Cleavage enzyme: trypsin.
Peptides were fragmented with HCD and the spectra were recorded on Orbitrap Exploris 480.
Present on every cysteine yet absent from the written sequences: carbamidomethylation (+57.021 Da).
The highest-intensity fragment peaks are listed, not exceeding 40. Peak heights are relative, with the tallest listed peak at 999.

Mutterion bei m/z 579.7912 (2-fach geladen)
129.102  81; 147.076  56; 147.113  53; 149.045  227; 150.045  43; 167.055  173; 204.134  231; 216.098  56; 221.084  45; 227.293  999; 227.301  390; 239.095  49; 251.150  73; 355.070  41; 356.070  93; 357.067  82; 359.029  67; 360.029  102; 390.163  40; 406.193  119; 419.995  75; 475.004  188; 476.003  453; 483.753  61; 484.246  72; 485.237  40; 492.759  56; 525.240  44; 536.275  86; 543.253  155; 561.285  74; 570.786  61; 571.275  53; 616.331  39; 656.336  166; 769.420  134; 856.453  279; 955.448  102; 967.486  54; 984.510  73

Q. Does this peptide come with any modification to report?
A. Negative.

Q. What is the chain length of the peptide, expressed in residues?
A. 11 residues long.

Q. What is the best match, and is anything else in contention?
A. SSQSLLHSDGK (99%)

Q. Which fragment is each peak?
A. 147.113 [y1]; 204.134 [y2]; 406.193 [y4]; 543.253 [y5]; 656.336 [y6]; 769.420 [y7]; 856.453 [y8]; 984.510 [y9]; 492.759 [y9++]; 536.275 [y10++]; 390.163 [b4]; 616.331 [b6]; 955.448 [b9]; 129.102 [y1-H2O]; 525.240 [y5-H2O]; 967.486 [y9-NH3]; 483.753 [y9-H2O++]; 484.246 [y9-NH3++]; 485.237 [b5-H2O]; 147.076 [a2]; 570.786 [precursor-H2O++]; 571.275 [precursor-NH3++]

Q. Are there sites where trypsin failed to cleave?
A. Zero.

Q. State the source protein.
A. Immunoglobulin kappa variable 2D-29 (IGKV2D-29, A0A075B6S2), residues 45 to 55 (not unique: other genes encoding it, 1).

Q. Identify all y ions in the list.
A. y1, y2, y4, y5, y6, y7, y8, y9 and y10.